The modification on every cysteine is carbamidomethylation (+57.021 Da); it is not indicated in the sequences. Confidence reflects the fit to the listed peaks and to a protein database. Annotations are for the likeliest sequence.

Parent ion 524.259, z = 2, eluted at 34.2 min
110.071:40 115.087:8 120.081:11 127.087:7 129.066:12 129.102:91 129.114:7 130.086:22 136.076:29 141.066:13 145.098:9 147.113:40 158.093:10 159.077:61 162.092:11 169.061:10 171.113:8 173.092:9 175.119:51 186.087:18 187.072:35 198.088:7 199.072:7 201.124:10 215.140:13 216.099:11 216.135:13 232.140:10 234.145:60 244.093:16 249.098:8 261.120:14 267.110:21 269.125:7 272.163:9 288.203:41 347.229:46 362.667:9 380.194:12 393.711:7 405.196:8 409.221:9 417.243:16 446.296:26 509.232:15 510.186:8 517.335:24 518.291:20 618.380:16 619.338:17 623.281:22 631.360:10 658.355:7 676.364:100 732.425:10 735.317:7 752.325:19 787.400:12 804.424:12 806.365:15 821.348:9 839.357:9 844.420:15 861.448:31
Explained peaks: 175.119 = y1; 288.203 = y2; 417.243 = y3; 518.291 = y4; 619.338 = y5; 676.364 = y6; 804.424 = y7; 861.448 = y8; 187.072 = b2; 244.093 = b3; 158.093 = y1-NH3; 658.355 = y6-H2O; 787.400 = y7-NH3; 393.711 = y7-H2O²⁺; 844.420 = y8-NH3; 169.061 = b2-H2O; 159.077 = a2; 216.099 = a3; 129.114 = immonium R
Call: N(+0.98)AGQGTTELR
Posterior probability: 0.98
Modified residues: deamidation on N1
Bond coverage: 8 of 9
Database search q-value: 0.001
Organism: Bombyx mori
Neutral mass: 1046.503 Da
Order not fixed by the main ion series: N1-A2

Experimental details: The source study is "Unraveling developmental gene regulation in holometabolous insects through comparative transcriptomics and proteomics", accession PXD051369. The sample was sourced from Bombyx mori. Sample conditions: material: whole animal; time: egg, freshly laid (white); stage: egg. The proteins had been digested by trypsin. Recorded with HCD fragmentation (instrument: Orbitrap Exploris 480).